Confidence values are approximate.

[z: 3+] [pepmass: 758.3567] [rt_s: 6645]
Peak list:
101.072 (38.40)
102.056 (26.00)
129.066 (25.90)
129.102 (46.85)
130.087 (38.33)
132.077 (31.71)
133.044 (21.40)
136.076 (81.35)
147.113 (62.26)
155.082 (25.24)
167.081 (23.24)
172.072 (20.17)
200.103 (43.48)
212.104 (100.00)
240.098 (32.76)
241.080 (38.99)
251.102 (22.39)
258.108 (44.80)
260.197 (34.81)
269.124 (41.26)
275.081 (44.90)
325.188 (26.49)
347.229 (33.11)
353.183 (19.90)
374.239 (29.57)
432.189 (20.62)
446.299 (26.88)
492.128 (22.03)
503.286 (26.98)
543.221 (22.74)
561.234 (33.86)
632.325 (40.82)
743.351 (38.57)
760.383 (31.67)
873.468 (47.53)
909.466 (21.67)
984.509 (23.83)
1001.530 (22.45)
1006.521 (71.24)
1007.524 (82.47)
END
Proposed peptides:
1. NGSC[+57.0215]GVSYIAQEPGNYEVSIK isolated at M+1 (prob. 0.90)
Modifications: carbamidomethylation on C4; Theoretical neutral mass: 2271.0478 Da; Bond coverage: 7 of 20; From protein: Filamin-B (FLNB, O75369); Residues: 2245-2265; Order not shown by the fragments: N1-G2, S3-E12, G14-E17
Interpreted peaks: y1 = 147.113, y2 = 260.197, y3 = 347.229, y4 = 446.299, y8 = 909.466, y9 = 1006.521, b2 = 172.072, y1-H2O = 129.102, y1-NH3 = 130.087, int(PGN) = 269.124, int(PGNY) = 432.189, int(PGNYE) = 561.234, immonium Q = 101.072, immonium E = 102.056, immonium C(cam) = 133.044, immonium Y = 136.076, y9 13C = 1007.524

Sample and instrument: The sample under study is from Homo sapiens. The sample: strain: primary human umbilical vein endothelial cells (HUVEC); material: cells; extract: nuclear protein fraction; treatment: untreated control; method: Q Exactive, data-dependent label-free. Protease: trypsin. Fragmentation was carried out by HCD.